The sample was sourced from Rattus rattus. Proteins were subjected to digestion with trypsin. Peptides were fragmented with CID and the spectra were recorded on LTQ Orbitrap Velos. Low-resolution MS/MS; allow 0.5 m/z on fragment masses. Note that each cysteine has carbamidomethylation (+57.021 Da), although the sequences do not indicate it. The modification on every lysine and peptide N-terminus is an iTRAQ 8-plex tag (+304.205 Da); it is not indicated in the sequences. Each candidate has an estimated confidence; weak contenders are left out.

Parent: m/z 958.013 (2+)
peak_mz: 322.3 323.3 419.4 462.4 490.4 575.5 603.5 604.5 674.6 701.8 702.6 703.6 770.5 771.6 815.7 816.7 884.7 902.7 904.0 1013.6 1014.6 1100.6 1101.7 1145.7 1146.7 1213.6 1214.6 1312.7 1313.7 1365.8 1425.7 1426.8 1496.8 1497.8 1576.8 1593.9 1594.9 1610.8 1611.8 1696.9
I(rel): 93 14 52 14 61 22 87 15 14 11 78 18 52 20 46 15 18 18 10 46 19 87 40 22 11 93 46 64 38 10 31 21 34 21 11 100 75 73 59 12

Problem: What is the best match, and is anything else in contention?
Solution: NALVLSGGEGYIDFR (prob. 0.99)

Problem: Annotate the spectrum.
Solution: 322.3 y2 | 419.4 b1 | 462.4 a2 | 490.4 b2 | 575.5 a3 | 603.5 b3 | 604.5 b3 13C | 674.6 a4 | 702.6 b4 | 703.6 b4 13C | 770.5 y6 | 771.6 y6 13C | 815.7 b5 | 816.7 b5 13C | 884.7 b6-H2O | 902.7 b6 | 1013.6 y9 | 1014.6 y9 13C | 1100.6 y10 | 1101.7 y10 13C | 1145.7 b9 | 1146.7 b9 13C | 1213.6 y11 | 1214.6 y11 13C | 1312.7 y12 | 1313.7 y12 13C | 1365.8 b11 | 1425.7 y13 | 1426.8 y13 13C | 1496.8 y14 | 1497.8 y14 13C | 1576.8 b13-NH3 | 1593.9 b13 | 1594.9 b13 13C

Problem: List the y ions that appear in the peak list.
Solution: y2, y6, y9, y10, y11, y12, y13 and y14.

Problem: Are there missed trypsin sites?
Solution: Count: 0.

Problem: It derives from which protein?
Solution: C-Jun-amino-terminal kinase-interacting protein 3 (Mapk8ip3, E9PSK7, Rattus norvegicus), residues 1267 to 1281.

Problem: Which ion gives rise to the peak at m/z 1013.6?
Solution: The ion at m/z 1013.6 is y9, corresponding to the last 9 residues (GGEGYIDFR), charge 1+.